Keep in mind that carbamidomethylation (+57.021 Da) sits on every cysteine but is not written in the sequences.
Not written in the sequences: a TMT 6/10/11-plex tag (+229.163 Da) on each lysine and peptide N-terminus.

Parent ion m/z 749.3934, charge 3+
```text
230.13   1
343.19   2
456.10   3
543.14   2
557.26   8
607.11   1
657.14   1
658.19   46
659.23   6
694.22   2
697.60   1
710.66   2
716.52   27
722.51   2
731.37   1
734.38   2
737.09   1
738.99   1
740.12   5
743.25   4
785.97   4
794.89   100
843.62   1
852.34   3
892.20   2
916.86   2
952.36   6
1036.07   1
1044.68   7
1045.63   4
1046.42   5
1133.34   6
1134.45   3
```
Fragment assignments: 1133.34 y10, 794.89 y14^2, 852.34 y15^2 +D, 952.36 y17^2 +AE, 543.14 b3 +IAE, 658.19 b4 +D, 557.26 b8^2, 785.97 y14-18^2, 743.25 prec-18^3, 659.23 b4 13C, 1134.45 y10 13C
Proposed peptides: {"IAEDPSRDGPSPTSGSSK": "90%"}
Modified residues: only the fixed ones
Chemical formula: C88[13C]8H158N24[15N]2O35
Calculated monoisotopic mass: 2245.1592 Da
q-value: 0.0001
Protein's organism: Mus musculus

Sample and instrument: In terms of species, the sample is from Mus musculus. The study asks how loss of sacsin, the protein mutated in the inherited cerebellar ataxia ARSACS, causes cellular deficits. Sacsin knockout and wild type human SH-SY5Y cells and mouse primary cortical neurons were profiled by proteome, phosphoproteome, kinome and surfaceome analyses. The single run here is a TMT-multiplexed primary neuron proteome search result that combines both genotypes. The peptides come from proteins digested with trypsin. Precursors were fragmented using CID. Fragments were measured at unit resolution, so match them within 0.5 m/z.